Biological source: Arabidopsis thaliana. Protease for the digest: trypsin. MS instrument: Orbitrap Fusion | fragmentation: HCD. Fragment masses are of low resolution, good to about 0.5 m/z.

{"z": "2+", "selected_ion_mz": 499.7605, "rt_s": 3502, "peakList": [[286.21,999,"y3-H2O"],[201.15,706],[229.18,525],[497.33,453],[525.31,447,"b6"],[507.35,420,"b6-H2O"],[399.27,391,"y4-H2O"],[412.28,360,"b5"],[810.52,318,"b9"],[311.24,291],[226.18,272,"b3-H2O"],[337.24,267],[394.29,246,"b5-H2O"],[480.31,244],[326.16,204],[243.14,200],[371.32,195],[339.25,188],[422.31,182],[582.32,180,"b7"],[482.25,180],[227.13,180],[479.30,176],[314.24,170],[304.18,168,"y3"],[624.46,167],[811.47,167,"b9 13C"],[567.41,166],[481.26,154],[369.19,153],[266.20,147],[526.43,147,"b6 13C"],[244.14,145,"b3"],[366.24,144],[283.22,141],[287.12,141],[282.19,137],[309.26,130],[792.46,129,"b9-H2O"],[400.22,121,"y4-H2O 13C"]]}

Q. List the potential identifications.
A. GEGPAIGIDLG
Confidence: confident, 99%
Next best: none close

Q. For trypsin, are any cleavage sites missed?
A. None.

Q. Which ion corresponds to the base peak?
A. m/z 286.21 represents y3-H2O, namely the last 3 residues (DLG), charge 1+ after loss of water.